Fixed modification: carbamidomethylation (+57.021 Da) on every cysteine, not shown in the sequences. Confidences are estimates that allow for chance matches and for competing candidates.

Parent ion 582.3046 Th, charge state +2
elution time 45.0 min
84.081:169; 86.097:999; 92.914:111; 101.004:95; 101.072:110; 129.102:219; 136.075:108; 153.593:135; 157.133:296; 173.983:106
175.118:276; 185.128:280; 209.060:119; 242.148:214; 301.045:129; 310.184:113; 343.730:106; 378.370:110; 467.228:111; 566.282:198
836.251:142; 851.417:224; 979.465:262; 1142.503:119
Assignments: 86.10 is imm L/I, 136.08 is imm Y, 157.13 is a2, 175.12 is y1, 185.13 is b2, 242.15 is b3, 467.23 is y3, 566.28 is y4, 851.42 is y7, 979.47 is y9
Best match: LAGAGLDVYER (99%)
Modified residues: none
Formula: C51H82N14O17
Theoretical neutral mass: 1162.5982 Da
Precursor mass error: -3.1 ppm
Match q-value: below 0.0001
Protein's organism: Nitrospira moscoviensis
Neutral mass: 1162.595 Da
Order not fixed by the main ion series: L1-A2, G5-D7, Y9-E10

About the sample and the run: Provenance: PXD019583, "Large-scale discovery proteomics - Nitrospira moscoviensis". organism=Nitrospira moscoviensis. The digesting enzyme was trypsin. The peptides were measured on Q Exactive.